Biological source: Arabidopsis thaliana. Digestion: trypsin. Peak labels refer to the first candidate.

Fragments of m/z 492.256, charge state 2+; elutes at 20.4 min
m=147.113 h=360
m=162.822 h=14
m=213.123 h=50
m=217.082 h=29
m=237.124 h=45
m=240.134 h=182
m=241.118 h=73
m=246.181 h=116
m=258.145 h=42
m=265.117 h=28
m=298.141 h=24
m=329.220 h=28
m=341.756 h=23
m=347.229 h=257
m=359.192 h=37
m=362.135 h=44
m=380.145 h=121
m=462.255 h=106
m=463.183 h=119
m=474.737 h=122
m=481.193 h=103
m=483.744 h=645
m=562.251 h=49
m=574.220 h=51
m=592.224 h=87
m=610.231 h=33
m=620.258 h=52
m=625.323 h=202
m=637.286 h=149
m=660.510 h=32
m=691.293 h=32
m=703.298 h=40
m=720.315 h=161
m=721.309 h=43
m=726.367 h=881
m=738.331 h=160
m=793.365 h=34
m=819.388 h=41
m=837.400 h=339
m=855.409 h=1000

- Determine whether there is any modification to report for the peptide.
  The answer is no.

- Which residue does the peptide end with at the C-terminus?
  K = lysine.

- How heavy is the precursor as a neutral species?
  That works out to 982.497 Da: (m/z − 1.00728) × 2.

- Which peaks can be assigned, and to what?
  147.113 = y(1), 217.082 = DT internal, 237.124 = TY-28 internal, 240.134 = b(2)-18, 241.118 = b(2)-17, 246.181 = y(2), 258.145 = b(2), 265.117 = TY internal, 329.220 = y(3)-18, 347.229 = y(3), 359.192 = b(3), 362.135 = TYD-18 internal, 380.145 = TYD internal, 462.255 = y(4), 481.193 = TYDT internal, 483.744 = prec-17(2+), 620.258 = b(5)-17, 625.323 = y(5), 637.286 = b(5), 720.315 = b(6)-18, 721.309 = b(6)-17, 726.367 = y(6), 738.331 = b(6), 819.388 = b(7)-18, 837.400 = b(7), 855.409 = y(7)

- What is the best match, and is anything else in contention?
  KETYDTVK (very strong, 99%)

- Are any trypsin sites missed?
  1, C-terminal to K1.

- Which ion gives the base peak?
  For m/z 855.409, the assignment is y(7): the last 7 residues (ETYDTVK), charge 1+.